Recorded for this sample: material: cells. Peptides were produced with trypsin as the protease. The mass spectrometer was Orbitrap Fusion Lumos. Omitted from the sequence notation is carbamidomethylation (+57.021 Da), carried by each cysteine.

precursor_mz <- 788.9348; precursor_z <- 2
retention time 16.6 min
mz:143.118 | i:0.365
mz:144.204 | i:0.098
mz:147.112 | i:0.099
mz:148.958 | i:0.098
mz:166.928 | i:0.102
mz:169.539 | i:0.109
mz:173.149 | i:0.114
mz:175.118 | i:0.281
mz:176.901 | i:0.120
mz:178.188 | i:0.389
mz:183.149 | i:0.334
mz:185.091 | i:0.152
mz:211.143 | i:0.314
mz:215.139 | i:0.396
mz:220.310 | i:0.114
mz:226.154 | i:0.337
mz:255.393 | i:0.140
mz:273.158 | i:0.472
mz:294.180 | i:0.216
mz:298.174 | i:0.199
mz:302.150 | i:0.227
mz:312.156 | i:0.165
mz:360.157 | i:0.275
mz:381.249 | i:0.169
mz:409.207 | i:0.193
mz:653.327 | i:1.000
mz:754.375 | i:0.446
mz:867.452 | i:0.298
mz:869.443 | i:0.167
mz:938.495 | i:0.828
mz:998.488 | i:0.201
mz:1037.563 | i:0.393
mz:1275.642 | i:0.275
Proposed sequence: EISPLVAITPFDFK - 0.99
Modified residues: none
Calculated monoisotopic mass: 1575.8548 Da
Matched intensity: 57%
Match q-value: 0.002
Precursor neutral mass: 1575.855 Da
Order not shown by the fragments: E1-L5, P10-F11
Ion assignments: y1 = 147.11, internal-PL-CO = 183.15, internal-SP = 185.09, internal-PL = 211.14, a2 = 215.14, y2 = 294.18, internal-ISP = 298.17, b3-H2O = 312.16, internal-PLVA = 381.25, y3 = 409.21, y5 = 653.33, y6 = 754.38, y7 = 867.45, y8 = 938.50, y9 = 1037.56